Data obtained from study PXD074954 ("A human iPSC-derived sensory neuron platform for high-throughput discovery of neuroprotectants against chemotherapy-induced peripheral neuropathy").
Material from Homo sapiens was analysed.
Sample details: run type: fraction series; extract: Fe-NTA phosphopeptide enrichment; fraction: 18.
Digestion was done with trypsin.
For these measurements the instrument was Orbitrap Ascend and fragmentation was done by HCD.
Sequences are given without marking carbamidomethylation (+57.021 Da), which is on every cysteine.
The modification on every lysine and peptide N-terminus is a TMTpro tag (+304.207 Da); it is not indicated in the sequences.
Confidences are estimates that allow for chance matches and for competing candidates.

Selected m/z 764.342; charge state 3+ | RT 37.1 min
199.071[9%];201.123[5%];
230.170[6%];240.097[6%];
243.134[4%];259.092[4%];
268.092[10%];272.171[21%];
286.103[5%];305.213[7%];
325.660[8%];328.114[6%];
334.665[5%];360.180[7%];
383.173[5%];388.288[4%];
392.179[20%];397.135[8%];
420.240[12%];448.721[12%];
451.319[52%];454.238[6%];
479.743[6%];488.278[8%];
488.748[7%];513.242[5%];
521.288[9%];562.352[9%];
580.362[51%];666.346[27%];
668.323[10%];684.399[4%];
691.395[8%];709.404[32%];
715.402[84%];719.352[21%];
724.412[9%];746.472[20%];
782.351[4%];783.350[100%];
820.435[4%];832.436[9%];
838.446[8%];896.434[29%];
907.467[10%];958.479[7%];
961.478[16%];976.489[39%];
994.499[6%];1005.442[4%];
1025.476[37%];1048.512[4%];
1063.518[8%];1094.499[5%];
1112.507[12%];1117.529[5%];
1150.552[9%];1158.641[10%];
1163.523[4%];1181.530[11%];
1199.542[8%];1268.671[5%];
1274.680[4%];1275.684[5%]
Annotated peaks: y1 (451.319) | y2 (580.362) | y3 (709.404) | y4 (838.446) | y5 (1005.442) | b1 (420.240) | b2 (521.288) | b3 (668.323) | b4 (783.350) | b5 (896.434) | b6 (1025.476) | b7 (1112.507) | b8 (1199.542) | y2-H2O (562.352) | y3-H2O (691.395) | y4-H2O (820.435) | y5-H3PO4 (907.467) | y5-H3PO4^2 (454.238) | y6-H3PO4 (994.499) | b4-CH4SO (719.352) | b5-CH4SO (832.436) | b6-CH4SO (961.478) | b7-CH4SO (1048.512) | b7-H2O (1094.499) | b8-H2O (1181.530) | LE internal (243.134) | EE internal (259.092) | cleaved tag (305.213)
Potential peptides:
* DTM(ox)DLESSSS(ph)EEEK - fairly high, 95%
PTMs: oxidation on M3 and phosphorylation on S10 | Bond coverage: 13 of 13